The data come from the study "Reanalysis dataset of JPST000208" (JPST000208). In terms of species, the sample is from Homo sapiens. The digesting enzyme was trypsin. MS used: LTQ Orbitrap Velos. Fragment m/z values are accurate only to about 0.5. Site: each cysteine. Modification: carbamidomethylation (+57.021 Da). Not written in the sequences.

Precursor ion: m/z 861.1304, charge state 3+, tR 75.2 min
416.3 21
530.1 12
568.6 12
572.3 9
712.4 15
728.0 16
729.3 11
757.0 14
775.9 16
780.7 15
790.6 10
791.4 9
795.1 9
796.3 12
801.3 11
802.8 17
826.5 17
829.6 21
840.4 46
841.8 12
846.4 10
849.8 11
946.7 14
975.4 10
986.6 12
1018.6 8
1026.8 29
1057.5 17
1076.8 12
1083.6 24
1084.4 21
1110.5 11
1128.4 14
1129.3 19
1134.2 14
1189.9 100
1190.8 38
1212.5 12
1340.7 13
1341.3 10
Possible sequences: {"SNIDALLSRLEQIAAEQKANPDGK": "99%"}
Formula: C109H185N33O39
Calculated monoisotopic mass: 2580.3507 Da
Precursor mass error: +7.2 ppm
Matched intensity: 49%
Bond coverage: 11 of 23
Protein: RNA-binding protein Raly (RALY, Q9UKM9)
Location: 199-222
Species: Homo sapiens
Order not fixed by the main ion series: S1-I3, A5-E11, E16-Q17, K18-A19, P21-D22, G23-K24
Fragment annotation:
  416.3 y(4)
  530.1 y(5)
  729.3 y(7)
  840.4 y(8)-NH3
  986.6 y(9)
  1026.8 b(19)(2+)
  1057.5 y(10)
  1076.8 y(20)(2+)
  1083.6 b(10) or b(20)(2+)
  1110.5 y(11)-H2O
  1128.4 y(11)
  1134.2 y(21)(2+)
  1189.9 b(22)(2+)
  1212.5 b(11)
  1340.7 b(12)